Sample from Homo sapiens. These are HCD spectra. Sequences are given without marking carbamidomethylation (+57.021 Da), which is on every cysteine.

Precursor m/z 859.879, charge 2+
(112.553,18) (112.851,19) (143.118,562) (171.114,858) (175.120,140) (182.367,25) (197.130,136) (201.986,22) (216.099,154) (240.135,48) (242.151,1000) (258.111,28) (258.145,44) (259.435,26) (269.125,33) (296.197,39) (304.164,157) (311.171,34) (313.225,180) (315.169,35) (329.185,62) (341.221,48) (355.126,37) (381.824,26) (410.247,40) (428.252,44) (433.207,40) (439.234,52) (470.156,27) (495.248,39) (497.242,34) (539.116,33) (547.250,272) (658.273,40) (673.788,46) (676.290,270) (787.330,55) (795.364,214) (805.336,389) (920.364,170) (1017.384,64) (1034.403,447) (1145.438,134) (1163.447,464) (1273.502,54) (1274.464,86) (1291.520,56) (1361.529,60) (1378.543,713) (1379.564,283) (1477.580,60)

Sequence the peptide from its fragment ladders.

The precursor sits at m/z 859.879 with charge 2+, so the neutral mass is 1717.743 Da.

For the y series, read from the C-terminus and start from water plus a proton (19.018):
y1 175.120: +156.102 = R
y2 304.164: +129.044 = E
y3 433.207: +129.043 = E
y4 547.250: +114.043 = N
y5 676.290: +129.040 = E
y6 805.336: +129.046 = E
y7 920.364: +115.028 = D
y8 1034.403: +114.039 = N
y9 1163.447: +129.044 = E
y10 1291.520: +128.073 = Q
y11 1378.543: +87.023 = S
Last y ion to whole peptide (MH+): 340.21 = residues not identified by this step

b fragments, read from the N-terminus, starting with one proton (1.007):
b2 171.114: +170.107 = a gap that could be A + V, or G + L/I
b3 242.151: +71.037 = A
b4 341.221: +99.070 = V
b5 428.252: +87.031 = S

Reading, N- to C-terminus: {170.107}AVSQENDEENEER (unresolved stretches are given as masses).

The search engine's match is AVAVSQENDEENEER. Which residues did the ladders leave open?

AV accounts for the 170.107 gap (calc. 170.106).
The peptide's calculated mass is 1717.739 Da.

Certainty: firm, 99%
Assignments:
* 242.151 = b3
* 171.114 = b2
* 1378.543 = y11
* 143.118 = a2
* 1163.447 = y9
* 1034.403 = y8
* 805.336 = y6
* 547.250 = y4
* 676.290 = y5
* 313.225 = a4
* 920.364 = y7
* 304.164 = y2
* 216.099 = SQ internal
* 175.120 = y1
* 1145.438 = y9-H2O
* 1017.384 = y8-NH3
* 1361.529 = y11-NH3
* 1291.520 = y10
* 787.330 = y6-H2O
* 1273.502 = y10-H2O
* 341.221 = b4
* 240.135 = AVS-H2O internal
* 428.252 = b5
* 258.145 = AVS internal
* 658.273 = y5-H2O
* 410.247 = b5-H2O
* 433.207 = y3
* 315.169 = VSQ internal
* 258.111 = QE internal